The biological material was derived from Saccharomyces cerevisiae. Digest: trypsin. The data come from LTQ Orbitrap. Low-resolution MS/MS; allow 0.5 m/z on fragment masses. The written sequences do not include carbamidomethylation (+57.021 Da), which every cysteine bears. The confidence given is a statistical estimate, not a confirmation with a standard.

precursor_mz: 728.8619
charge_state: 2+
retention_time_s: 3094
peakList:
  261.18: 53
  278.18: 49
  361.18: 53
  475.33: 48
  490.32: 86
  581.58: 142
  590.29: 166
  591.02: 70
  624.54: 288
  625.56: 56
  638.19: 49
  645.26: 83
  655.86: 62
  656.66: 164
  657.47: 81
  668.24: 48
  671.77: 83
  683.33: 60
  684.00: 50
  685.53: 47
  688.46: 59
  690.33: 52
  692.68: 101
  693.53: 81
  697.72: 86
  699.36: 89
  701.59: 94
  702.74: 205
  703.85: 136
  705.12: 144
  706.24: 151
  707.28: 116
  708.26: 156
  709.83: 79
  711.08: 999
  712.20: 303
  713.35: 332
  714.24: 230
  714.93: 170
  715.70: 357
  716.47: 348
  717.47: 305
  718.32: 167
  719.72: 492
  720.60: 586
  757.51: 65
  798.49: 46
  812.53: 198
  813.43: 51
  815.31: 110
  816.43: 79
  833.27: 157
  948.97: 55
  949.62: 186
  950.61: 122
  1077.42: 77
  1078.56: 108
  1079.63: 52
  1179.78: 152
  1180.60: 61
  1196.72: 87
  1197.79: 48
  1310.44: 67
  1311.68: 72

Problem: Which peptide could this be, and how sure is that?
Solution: NYTEHSTPFLNK(+6)
Chance of being right: 99%
Lower-ranked matches: none close

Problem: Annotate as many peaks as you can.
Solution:
719.72 → p-18^2+
624.54 → y5
812.53 → y7
949.62 → y8
590.29 → y10^2+
833.27 → b7
1179.78 → y10
581.58 → y10-18^2+
950.61 → y8 M+1
815.31 → b7-18
1078.56 → y9
490.32 → b4-18
645.26 → b5
1077.42 → b9
1180.60 → y10 M+1
625.56 → y5 M+1
261.18 → b2-17
361.18 → b3-18
1079.63 → y9 M+1
813.43 → y7 M+1
278.18 → b2
475.33 → y8^2+

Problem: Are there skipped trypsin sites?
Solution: Missed sites: 0.

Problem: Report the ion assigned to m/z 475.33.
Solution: The ion y8^2+ gives the peak at m/z 475.33; it corresponds to the last 8 residues (HSTPFLNK), charge 2+.

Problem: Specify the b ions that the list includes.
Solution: b2, b5, b7 and b9.